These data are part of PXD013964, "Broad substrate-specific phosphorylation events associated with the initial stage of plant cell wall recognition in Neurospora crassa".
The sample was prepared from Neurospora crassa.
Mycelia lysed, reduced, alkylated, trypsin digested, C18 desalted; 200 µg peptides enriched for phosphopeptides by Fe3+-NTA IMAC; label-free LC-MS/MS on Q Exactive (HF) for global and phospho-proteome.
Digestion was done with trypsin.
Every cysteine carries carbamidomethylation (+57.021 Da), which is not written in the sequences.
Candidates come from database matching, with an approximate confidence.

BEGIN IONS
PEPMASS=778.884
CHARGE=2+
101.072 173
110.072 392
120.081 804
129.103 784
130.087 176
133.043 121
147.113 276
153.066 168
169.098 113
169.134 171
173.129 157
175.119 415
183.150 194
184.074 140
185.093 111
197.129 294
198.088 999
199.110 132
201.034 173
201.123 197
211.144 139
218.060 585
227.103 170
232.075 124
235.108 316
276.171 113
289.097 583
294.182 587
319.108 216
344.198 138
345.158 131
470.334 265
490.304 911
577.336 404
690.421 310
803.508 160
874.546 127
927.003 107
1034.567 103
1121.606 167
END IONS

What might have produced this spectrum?
* GCAFSCAILSPVFK [very strong]

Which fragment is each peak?
imm F at 120.08, y1-H2O at 129.10, y1-NH3 at 130.09, imm C(cam) at 133.04, y1 at 147.11, int. PV-CO at 169.13, int. LS-CO at 173.13, int. SP at 185.09, int. PV at 197.13, int. LS at 201.12, b2 at 218.06, int. CA at 232.08, int. FS at 235.11, y2-H2O at 276.17, b3 at 289.10, y2 at 294.18, int. SCA at 319.11, int. PVF at 344.20, int. CAI at 345.16, y4 at 490.30, y5 at 577.34, y6 at 690.42, y7 at 803.51, y8 at 874.55, y9 at 1034.57, y10 at 1121.61

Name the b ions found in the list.
b2 and b3.

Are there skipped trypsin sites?
No.

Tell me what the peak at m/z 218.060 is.
The ion b2 accounts for m/z 218.060: the first 2 residues (GC), charge 1+.

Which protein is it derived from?
Heat shock protein hsp88 (hsp88, O74225), residues 373 to 386.